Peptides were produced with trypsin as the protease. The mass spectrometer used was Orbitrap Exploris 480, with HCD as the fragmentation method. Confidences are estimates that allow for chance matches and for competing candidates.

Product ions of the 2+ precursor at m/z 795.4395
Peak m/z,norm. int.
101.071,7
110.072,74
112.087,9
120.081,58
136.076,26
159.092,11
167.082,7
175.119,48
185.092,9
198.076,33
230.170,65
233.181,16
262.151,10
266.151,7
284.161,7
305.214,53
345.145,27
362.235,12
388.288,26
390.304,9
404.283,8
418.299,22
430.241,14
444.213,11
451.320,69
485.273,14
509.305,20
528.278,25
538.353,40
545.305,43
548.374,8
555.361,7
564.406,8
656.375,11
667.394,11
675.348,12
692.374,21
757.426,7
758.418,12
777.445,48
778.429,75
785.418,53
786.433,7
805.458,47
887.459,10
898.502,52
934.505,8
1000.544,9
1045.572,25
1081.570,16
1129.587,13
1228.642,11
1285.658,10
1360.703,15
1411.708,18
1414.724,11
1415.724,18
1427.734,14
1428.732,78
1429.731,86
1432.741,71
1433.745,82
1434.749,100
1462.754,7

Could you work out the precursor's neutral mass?
Neutral mass = 2 × (m/z − 1.00728) = 1588.864 Da.

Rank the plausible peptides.
[TMTpro]-GFFELFPSVSR
Probability correct: 99%
Alternative assignments: n/a

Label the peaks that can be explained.
175.119 is y1 +R, 262.151 is y2 +S, 545.305 is y5 +PSV, 692.374 is y6 +F, 805.458 is y7 +L, 934.505 is y8 +E, 1081.570 is y9 +F, 1228.642 is y10 +F, 362.235 is b1 +[TMTpro]-G, 509.305 is b2 +F, 656.375 is b3 +F, 785.418 is b4 +E, 898.502 is b5 +L, 1045.572 is b6 +F, 430.241 is y4-18, 528.278 is y5-17, 675.348 is y6-17, 757.426 is a4, 786.433 is precursor-18^2, 266.151 is int PSV-18, 284.161 is int PSV, 112.087 is immonium R-17, 120.081 is immonium F, 305.214 is whole tag

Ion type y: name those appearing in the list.
y1, y2, y5, y6, y7, y8, y9 and y10.

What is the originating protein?
Aspartyl aminopeptidase (Dnpep, Q9Z2W0), residues 458 to 468; it is shared, with other genes numbering 1.

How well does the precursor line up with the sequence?
From the calculated m/z, 795.4360, an error of +4.4 ppm follows.